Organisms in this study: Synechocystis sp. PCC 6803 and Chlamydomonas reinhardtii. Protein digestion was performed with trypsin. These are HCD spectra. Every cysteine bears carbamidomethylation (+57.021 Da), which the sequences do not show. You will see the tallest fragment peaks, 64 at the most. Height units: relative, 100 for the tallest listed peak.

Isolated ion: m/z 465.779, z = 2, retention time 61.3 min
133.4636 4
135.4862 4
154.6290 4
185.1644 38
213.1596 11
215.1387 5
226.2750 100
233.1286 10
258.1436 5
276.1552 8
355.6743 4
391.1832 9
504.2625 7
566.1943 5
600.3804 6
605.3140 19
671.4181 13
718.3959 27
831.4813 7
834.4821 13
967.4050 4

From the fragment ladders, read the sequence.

A precursor at m/z 465.779 with charge 2+ means a neutral mass of 929.543 Da.

y ions: C-terminus first, starting mass water plus a proton (19.018):
y2 276.1552: +257.1374 = a gap (could be E + K, or R + T, in either order)
y3 391.1832: +115.0280 = D
y4 504.2625: +113.0793 = L/I
y5 605.3140: +101.0515 = T
y6 718.3959: +113.0819 = L/I
y7 831.4813: +113.0854 = L/I
From: last y ion; to: whole peptide (MH+); difference: 99.07 = V

Putting the steps together: VLLTLD(257.1374 Da). This is not a full sequence. L is written for L/I.

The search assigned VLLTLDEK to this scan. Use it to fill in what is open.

EK accounts for the 257.1374 gap (calc. 257.138).
Total: 929.543 Da calculated, 929.543 Da from the precursor.

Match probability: 0.99
Interpreted peaks:
| m/z | ion |
|---|---|
| 185.1644 | a2 |
| 213.1596 | b2 |
| 215.1387 | int(LT) |
| 258.1436 | y2-H2O |
| 276.1552 | y2 |
| 391.1832 | y3 |
| 504.2625 | y4 |
| 605.3140 | y5 |
| 718.3959 | y6 |
| 831.4813 | y7 |